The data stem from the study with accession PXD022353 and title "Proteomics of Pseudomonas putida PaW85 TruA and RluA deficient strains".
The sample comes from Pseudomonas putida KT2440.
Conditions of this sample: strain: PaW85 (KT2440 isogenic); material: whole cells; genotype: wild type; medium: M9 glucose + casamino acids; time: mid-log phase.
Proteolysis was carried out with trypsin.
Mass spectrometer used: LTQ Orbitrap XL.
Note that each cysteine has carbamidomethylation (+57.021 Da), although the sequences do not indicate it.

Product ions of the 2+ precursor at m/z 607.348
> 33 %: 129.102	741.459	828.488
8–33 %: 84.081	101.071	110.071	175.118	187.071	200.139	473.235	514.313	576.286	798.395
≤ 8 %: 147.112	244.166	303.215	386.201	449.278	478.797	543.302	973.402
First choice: GEAKSPLIDRK, 99%
Formula: C52H92N16O17
Calculated monoisotopic mass: 1212.6826 Da
Matched intensity: 70%
Backbone bonds with an ion: 6 of 10
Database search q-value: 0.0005
Observed mass: 1212.681 Da
Order not shown by the fragments: G1-E2, P6-D9
Identified fragments: 84.081 (imm(K-NH3)) | 129.102 (y1-H2O) | 147.112 (y1) | 187.071 (b2) | 303.215 (y2) | 386.201 (b4) | 473.235 (b5) | 478.797 (y8^2) | 514.313 (y9^2) | 741.459 (y6) | 828.488 (y7)